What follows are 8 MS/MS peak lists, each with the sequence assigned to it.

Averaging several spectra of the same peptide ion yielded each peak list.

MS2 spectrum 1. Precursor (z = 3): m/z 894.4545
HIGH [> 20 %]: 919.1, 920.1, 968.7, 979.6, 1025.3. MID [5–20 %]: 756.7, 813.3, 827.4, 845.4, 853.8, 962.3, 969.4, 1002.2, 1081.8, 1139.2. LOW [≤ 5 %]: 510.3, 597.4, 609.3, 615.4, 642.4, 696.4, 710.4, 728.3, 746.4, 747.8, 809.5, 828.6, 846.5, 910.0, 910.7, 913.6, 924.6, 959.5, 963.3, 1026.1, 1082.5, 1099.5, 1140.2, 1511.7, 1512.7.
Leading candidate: MSSVDILVPDLPESVADATVATWHK
Est. probability: 0.90
Chemical formula: C119H189N29O39S
Calculated mass: 2680.3418 Da
Protein match: Dihydrolipoyllysine-residue succinyltransferase component of 2-oxoglutarate dehydrogenase complex (sucB, P0AFG6)
Residues the ladder does not order: M1-V4, P9-D10, P12-V15, A16-D17, A18-V20, A21-K25
Explained peaks:
m/z 919.1: y17²⁺
m/z 968.7: y18²⁺
m/z 1025.3: y19²⁺
m/z 1139.2: y21²⁺
m/z 813.3: y15²⁺
m/z 1081.8: y20²⁺
m/z 845.4: b8
m/z 756.7: y14²⁺
m/z 846.5: b8 13C
m/z 910.0: y17-H2O²⁺
m/z 913.6: y8
m/z 1099.5: y10
m/z 746.4: b7
m/z 728.3: b7-H2O
m/z 615.4: b6-H2O
m/z 1082.5: y10-NH3
m/z 959.5: y18-H2O²⁺
m/z 924.6: b9-H2O
m/z 642.4: y5
m/z 1512.7: y14 13C
m/z 1511.7: y14

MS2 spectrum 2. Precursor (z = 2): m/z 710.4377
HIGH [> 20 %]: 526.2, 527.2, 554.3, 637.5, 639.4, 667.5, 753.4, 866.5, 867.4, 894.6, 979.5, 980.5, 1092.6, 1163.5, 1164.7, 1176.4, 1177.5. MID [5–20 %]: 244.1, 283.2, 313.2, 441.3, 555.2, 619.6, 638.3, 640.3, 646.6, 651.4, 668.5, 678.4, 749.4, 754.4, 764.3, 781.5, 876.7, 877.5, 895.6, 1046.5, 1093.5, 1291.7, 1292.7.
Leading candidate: KQALILNLPGQPK
Est. probability: 0.99
Chemical formula: C65H114N18O17
Calculated mass: 1418.8609 Da
Protein match: Molybdopterin adenylyltransferase (mog, P0AF03)
Residues the ladder does not order: P9-Q11
Explained peaks:
m/z 526.2: y5
m/z 866.5: y8
m/z 753.4: y7
m/z 979.5: y9
m/z 894.6: b8
m/z 1163.5: y11
m/z 867.4: y8 13C
m/z 637.5: b12²⁺
m/z 980.5: y9 13C
m/z 554.3: b5
m/z 639.4: y6
m/z 1092.6: y10
m/z 1164.7: y11 13C
m/z 667.5: b6
m/z 527.2: y5 13C
m/z 895.6: b8 13C
m/z 754.4: y7 13C
m/z 1291.7: y12
m/z 244.1: y2
m/z 1093.5: y10 13C
m/z 781.5: b7
m/z 1292.7: y12 13C
m/z 877.5: b8-NH3
m/z 555.2: b5 13C
m/z 441.3: b4
m/z 646.6: y12²⁺
m/z 876.7: b8-H2O
m/z 668.5: b6 13C
m/z 640.3: y6 13C

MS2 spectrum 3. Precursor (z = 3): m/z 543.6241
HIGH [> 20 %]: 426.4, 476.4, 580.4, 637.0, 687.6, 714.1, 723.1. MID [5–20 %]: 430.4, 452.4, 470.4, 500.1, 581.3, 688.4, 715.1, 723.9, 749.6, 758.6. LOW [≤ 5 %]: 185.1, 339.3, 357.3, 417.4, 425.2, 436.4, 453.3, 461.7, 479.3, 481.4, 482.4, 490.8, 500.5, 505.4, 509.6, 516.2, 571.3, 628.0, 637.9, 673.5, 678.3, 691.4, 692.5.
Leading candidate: LAATITPQHLM[Oxidation]FNR
Est. probability: 0.99
Chemical formula: C72H117N21O20S
Calculated mass: 1627.8504 Da
Protein match: Dihydroorotase (pyrC, P05020)
Residues the ladder does not order: T6-P7, Q8-M11, F12-R14
Explained peaks:
m/z 723.1: y12²⁺
m/z 580.4: y9²⁺
m/z 687.6: y11²⁺
m/z 637.0: y10²⁺
m/z 714.1: y12-H2O²⁺
m/z 758.6: y13²⁺
m/z 452.4: b5-H2O
m/z 749.6: y13-H2O²⁺
m/z 470.4: b5
m/z 185.1: b2
m/z 339.3: b4-H2O
m/z 436.4: y3
m/z 357.3: b4
m/z 481.4: y7²⁺
m/z 453.3: b5-H2O 13C

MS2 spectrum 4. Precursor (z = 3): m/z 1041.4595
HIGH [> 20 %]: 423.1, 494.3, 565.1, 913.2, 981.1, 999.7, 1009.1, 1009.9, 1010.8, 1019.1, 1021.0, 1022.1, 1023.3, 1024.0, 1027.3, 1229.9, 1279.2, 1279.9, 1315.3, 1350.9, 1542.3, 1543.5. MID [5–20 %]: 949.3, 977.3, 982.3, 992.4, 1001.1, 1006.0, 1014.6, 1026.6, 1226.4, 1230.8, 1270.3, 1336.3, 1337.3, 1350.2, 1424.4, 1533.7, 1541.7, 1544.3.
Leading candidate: M[Oxidation]GTM[Oxidation]DPTFNPVITDDSAAFSEQAVAAM[Oxidation]EK
Est. probability: 0.90
Chemical formula: C131H204N32O50S3
Calculated mass: 3121.3566 Da
Protein match: Glucose-1-phosphatase (agp, P19926)
Residues the ladder does not order: M1-N9, V11-A18, F19-S20, E21-V24, E28-K29
Explained peaks:
m/z 1350.9: b26²⁺
m/z 1229.9: b23²⁺ or y23²⁺
m/z 1315.3: b25²⁺
m/z 1279.9: b24²⁺
m/z 565.1: y5
m/z 913.2: b8 or b17²⁺
m/z 999.7: y19²⁺
m/z 423.1: y3
m/z 494.3: y4
m/z 1027.3: b9
m/z 949.3: b18²⁺
m/z 1424.4: b27²⁺
m/z 992.4: y9
m/z 1226.4: y11

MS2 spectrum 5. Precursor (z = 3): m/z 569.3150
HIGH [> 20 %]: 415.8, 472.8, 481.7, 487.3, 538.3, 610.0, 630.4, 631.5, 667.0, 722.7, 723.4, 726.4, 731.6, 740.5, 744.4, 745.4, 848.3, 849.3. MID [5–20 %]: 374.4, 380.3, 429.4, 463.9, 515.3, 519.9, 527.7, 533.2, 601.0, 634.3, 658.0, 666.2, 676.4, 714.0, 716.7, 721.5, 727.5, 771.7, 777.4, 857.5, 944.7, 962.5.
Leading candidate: LLSLGM[Oxidation]LPGSSFNVVR
Est. probability: 0.90
Chemical formula: C76H128N20O22S
Calculated mass: 1704.9233 Da
Protein match: Fe(2+) transport protein A (feoA, P0AEL3)
Residues the ladder does not order: S3-M6, P8-S10, N13-R16
Explained peaks:
m/z 744.4: b7
m/z 481.7: y9²⁺
m/z 740.5: y14²⁺
m/z 487.3: y4
m/z 538.3: y10²⁺
m/z 631.5: b6 or y12-H2O²⁺
m/z 745.4: b7 13C
m/z 726.4: b7-H2O
m/z 634.3: y5
m/z 721.5: y6
m/z 962.5: y9
m/z 727.5: b7-H2O 13C

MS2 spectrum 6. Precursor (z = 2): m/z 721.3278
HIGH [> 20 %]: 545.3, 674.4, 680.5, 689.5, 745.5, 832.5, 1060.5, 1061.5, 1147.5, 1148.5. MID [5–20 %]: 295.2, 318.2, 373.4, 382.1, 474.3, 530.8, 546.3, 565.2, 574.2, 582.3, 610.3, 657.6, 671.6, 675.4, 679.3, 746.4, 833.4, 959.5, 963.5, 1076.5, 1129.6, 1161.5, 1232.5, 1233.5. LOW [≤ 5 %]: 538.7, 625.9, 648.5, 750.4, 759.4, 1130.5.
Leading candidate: M[Oxidation]M[Oxidation]SPMSAEATVVR
Est. probability: 0.99
Chemical formula: C57H100N16O21S3
Calculated mass: 1440.6411 Da
Protein match: Lon protease (lon, P0A9M0)
Residues the ladder does not order: T10-R13
Explained peaks:
m/z 1060.5: y10
m/z 1061.5: y10 13C
m/z 832.5: y8
m/z 1147.5: y11
m/z 674.4: y6
m/z 745.5: y7
m/z 1148.5: y11 13C
m/z 545.3: y5
m/z 295.2: b2
m/z 833.4: y8 13C
m/z 382.1: b3
m/z 474.3: y4
m/z 675.4: y6 13C
m/z 1129.6: y11-H2O
m/z 679.3: b6-H2O
m/z 530.8: y10²⁺
m/z 574.2: y11²⁺
m/z 582.3: a5
m/z 610.3: b5
m/z 963.5: y9
m/z 746.4: y7 13C
m/z 546.3: y5 13C
m/z 750.4: b7-H2O

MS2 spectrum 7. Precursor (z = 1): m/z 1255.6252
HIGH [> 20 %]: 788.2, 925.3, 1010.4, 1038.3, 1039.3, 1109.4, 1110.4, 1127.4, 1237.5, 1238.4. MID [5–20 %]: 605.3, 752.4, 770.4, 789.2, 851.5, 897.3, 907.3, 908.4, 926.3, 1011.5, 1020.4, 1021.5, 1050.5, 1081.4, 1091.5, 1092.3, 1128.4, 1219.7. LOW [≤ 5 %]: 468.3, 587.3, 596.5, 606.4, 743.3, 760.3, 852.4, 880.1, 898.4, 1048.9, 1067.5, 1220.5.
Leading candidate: MGSEVFHHLAK
Est. probability: 0.99
Chemical formula: C56H86N16O15S
Calculated mass: 1254.6179 Da
Protein match: Enolase (eno, P0A6P9)
Residues the ladder does not order: M1-G2, S3-F6
Explained peaks:
m/z 1038.3: b9
m/z 1109.4: b10
m/z 1237.5: precursor-H2O
m/z 925.3: b8
m/z 1039.3: b9 13C
m/z 1110.4: b10 13C
m/z 788.2: b7
m/z 1010.4: a9
m/z 926.3: b8 13C
m/z 897.3: a8
m/z 1020.4: b9-H2O
m/z 907.3: b8-H2O
m/z 789.2: b7 13C
m/z 1091.5: b10-H2O
m/z 605.3: y5
m/z 1021.5: b9-H2O 13C
m/z 908.4: b8-H2O 13C
m/z 1092.3: b10-H2O 13C
m/z 1067.5: y9
m/z 606.4: y5 13C

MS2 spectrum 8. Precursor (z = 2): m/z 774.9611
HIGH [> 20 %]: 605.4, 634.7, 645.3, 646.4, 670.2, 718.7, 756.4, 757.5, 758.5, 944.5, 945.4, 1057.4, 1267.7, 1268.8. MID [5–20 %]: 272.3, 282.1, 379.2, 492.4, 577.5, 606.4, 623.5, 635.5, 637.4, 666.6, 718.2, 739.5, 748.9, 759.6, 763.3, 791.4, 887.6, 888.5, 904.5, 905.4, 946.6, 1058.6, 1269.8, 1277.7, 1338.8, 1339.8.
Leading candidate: LPAPLIGELPYLPR
Est. probability: 0.99
Chemical formula: C75H121N17O18
Calculated mass: 1547.9076 Da
Protein match: ATP-dependent dethiobiotin synthetase BioD 2 (bioD2, P0A6E9)
Residues the ladder does not order: P10-L12, P13-R14
Explained peaks:
m/z 944.5: y8
m/z 645.3: y5
m/z 634.7: y11²⁺
m/z 945.4: y8 13C
m/z 1267.7: y11
m/z 758.5: y6
m/z 646.4: y5 13C
m/z 605.4: b6
m/z 670.2: y12²⁺
m/z 1268.8: y11 13C
m/z 718.7: y13²⁺
m/z 887.6: y7
m/z 492.4: b5
m/z 904.5: b9
m/z 759.6: y6 13C
m/z 1338.8: y12
m/z 272.3: y2
m/z 1339.8: y12 13C
m/z 1277.7: b12
m/z 606.4: b6 13C
m/z 905.4: b9 13C
m/z 577.5: a6
m/z 791.4: b8
m/z 888.5: y7 13C
m/z 282.1: b3
m/z 379.2: b4

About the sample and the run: Species: Escherichia coli. These are CID spectra. Low-resolution MS/MS; allow 0.5 m/z on fragment masses.